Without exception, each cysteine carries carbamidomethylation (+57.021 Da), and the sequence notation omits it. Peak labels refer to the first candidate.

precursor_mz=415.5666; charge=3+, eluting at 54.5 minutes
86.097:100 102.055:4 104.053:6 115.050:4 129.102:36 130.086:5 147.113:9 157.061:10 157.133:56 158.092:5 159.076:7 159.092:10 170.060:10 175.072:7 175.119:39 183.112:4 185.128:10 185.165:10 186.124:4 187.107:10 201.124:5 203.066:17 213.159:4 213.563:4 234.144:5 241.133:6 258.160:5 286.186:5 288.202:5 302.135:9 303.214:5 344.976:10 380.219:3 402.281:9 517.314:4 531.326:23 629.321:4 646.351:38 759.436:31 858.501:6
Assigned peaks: {"Imm-L/I": 86.097, "Imm-E": 102.055, "a(2)": 157.133, "y(1)-NH3": 158.092, "internal SD-CO": 175.072, "y(1)": 175.119, "internal LS-H2O": 183.112, "b(2)": 185.128, "internal VL-CO": 185.165, "internal LS": 201.124, "internal SD": 203.066, "internal VL": 213.159, "y(2)-NH3": 286.186, "internal SDV": 302.135, "y(2)": 303.214, "y(6)++": 380.219, "y(3)": 402.281, "y(4)": 531.326, "y(5)-NH3": 629.321, "y(5)": 646.351, "y(6)": 759.436, "y(7)": 858.501}
Putative peptide: ALSDVLDEVKR
Confidence: 99%
Elemental formula: C53H93N15O19; Monoisotopic mass: 1243.6772 Da; Explained intensity: 73%; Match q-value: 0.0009; Protein: Threonine--tRNA ligase (thrS, A0A1I7NWN7); Protein positions: 443-453; Observed mass: 1243.678 Da

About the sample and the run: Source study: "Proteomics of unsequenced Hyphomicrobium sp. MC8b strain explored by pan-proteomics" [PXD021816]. Sample: Hyphomicrobium sp. MC8b. The sample: strain: MC8b; material: cells; medium: mineral minimal medium; time: exponential phase; genome: PRJEB40967. The digest was prepared with trypsin. Mass spectrometer used: Q Exactive HF.